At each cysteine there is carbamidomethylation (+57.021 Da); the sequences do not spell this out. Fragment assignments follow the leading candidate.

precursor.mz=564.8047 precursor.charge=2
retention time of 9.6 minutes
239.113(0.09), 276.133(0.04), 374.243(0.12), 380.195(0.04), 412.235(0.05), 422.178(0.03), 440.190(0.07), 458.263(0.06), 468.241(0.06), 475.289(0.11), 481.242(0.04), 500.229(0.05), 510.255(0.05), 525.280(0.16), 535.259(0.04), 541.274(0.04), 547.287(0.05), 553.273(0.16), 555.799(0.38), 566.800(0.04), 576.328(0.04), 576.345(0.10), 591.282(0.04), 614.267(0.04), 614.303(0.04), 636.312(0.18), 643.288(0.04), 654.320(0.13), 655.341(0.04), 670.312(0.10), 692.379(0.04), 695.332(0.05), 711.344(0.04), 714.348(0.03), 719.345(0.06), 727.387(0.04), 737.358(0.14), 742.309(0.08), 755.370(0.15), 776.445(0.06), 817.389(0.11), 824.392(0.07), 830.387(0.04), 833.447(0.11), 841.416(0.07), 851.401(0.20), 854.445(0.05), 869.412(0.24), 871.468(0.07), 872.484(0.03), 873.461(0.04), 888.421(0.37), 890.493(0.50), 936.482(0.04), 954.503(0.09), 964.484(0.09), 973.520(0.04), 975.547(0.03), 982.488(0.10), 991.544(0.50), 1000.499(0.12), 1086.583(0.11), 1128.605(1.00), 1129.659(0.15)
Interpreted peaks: 239.113 is b_2; 374.243 is y_3; 422.178 is b_5-18; 440.190 is b_5; 458.263 is y_4-17; 475.289 is y_4; 525.280 is a_6; 535.259 is b_6-18; 553.273 is b_6; 555.799 is prec-18^2; 576.328 is y_5; 636.312 is b_7-18; 654.320 is b_7; 737.358 is b_8-18; 755.370 is b_8; 776.445 is y_7; 841.416 is a_9; 851.401 is b_9-18; 869.412 is b_9; 872.484 is y_9-18; 873.461 is y_9-17; 890.493 is y_9; 954.503 is a_10; 964.484 is b_10-18; 973.520 is y_10-18; 982.488 is b_10; 991.544 is y_10; 1128.605 is prec
ID: HTGGSLTTNLK (99%)
Mods: none; Calculated monoisotopic mass: 1127.5935 Da; Share of listed intensity explained: 66%; Bond coverage: 9 of 10; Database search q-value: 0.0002; Order not fixed by the main ion series: none

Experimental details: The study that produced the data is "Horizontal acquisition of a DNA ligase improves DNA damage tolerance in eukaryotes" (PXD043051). The sample material stems from Adineta vaga. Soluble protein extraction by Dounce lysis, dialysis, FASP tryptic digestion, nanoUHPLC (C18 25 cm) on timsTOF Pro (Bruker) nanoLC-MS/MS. Digested with trypsin. The peptides were measured on timsTOF Pro.